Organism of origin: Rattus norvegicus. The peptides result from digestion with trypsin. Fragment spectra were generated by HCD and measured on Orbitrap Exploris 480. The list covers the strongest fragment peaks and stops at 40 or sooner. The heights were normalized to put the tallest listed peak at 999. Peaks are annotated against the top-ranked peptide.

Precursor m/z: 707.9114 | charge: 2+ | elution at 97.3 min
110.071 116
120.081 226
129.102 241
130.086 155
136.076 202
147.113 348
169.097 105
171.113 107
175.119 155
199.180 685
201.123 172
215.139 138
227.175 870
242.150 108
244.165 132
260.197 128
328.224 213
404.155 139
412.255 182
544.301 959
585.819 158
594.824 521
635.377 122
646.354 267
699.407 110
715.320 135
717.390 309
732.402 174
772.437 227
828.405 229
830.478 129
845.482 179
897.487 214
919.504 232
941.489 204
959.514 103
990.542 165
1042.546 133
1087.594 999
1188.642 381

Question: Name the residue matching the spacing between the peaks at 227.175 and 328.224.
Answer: gap=101.049; residue=threonine (T); residue mass=101.048

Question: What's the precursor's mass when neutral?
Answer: That works out to 1413.808 Da: (m/z − 1.00728) × 2.

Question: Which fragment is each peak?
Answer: 147.113 y_1, 260.197 y_2, 635.377 y_5, 772.437 y_6, 919.504 y_7, 990.542 y_8, 1087.594 y_9, 544.301 y_9++, 1188.642 y_10, 594.824 y_10++, 227.175 b_2, 328.224 b_3, 1042.546 b_9, 129.102 y_1-H2O, 130.086 y_1-NH3, 585.819 y_10-H2O++, 199.180 a_2, 169.097 int PA, 215.139 int LT, 715.320 int PAFHFD, 110.071 H immonium, 120.081 F immonium

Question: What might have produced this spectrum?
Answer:
  LLTPAFHFDILK: 0.99